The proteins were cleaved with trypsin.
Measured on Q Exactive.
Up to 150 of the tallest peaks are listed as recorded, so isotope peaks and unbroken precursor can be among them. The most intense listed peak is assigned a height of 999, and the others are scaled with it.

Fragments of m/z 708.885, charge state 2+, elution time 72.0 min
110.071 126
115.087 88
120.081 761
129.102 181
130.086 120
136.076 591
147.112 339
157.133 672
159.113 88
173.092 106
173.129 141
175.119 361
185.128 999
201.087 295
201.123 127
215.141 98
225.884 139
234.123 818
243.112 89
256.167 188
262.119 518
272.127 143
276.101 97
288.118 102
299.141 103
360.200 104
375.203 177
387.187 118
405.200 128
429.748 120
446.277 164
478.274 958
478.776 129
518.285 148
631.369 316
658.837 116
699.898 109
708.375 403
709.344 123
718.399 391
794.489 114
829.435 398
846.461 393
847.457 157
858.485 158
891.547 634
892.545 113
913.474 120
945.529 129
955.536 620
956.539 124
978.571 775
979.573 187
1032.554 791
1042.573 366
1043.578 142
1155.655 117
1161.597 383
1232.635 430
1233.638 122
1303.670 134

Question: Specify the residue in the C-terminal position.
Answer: K (lysine).

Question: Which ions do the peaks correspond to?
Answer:
147.112  y1 +K
405.200  y3 +EE
518.285  y4 +L
631.369  y5 +L
718.399  y6 +S
846.461  y7 +Q
945.529  y8 +V
1032.554  y9 +S
1161.597  y10 +E
1232.635  y11 +A
1303.670  y12 +A
185.128  b2 +LA
256.167  b3 +A
129.102  y1-18
130.086  y1-17
387.187  y3-18
829.435  y7-17
157.133  a2
272.127  int AAE
288.118  int AES
847.457  y7 isotope
1233.638  y11 isotope

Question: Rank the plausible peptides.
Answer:
- LAAESVQSLLEEK - very strong

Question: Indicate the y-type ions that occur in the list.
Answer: y1, y3, y4, y5, y6, y7, y8, y9, y10, y11 and y12.

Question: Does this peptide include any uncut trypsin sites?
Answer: Missed sites: 0.

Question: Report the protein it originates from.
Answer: WEB family protein, chloroplastic (A0A3Q7FQA1), residues 553 to 565.